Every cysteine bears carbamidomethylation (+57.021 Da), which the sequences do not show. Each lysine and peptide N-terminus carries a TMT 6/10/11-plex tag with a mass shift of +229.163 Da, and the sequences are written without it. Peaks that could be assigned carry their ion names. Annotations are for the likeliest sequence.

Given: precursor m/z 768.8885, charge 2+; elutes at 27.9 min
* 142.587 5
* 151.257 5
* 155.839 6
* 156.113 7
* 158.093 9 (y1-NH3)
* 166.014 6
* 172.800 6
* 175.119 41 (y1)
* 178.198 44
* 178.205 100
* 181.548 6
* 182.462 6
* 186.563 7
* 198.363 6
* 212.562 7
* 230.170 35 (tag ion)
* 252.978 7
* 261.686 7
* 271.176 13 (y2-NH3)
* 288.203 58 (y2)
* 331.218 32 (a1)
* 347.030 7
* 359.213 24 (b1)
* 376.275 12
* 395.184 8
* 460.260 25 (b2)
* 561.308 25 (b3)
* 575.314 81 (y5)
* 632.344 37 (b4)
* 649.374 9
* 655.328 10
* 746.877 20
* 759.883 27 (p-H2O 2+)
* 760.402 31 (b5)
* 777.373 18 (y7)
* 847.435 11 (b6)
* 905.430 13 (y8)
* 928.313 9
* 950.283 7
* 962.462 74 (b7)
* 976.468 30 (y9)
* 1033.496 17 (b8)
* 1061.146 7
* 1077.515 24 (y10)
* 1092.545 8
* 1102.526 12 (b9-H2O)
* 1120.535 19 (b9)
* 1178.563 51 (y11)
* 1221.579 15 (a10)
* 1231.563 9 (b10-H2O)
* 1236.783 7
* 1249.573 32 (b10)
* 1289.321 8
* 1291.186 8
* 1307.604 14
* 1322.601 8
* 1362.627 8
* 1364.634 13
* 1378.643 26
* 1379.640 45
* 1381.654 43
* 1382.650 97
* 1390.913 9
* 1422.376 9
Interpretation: ETTAQSDASEIR, 99%
Calculated mass: 1535.7630 Da | Precursor error: -0.4 ppm | Explained intensity: 55% | Bond coverage: 11 of 11 | Organism: Mus musculus | Observed mass: 1535.762 Da

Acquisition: The sample material stems from Mus musculus. Experimental condition: run type: fraction series; material: liver; genotype: Hlcs floxed; time: 24 h fasted; tmt mix: eGFP-injected control and iCre-injected Hlcs liver knockout; fraction: 22. Enzyme: trypsin. Run on Orbitrap Fusion Lumos, fragmented with HCD.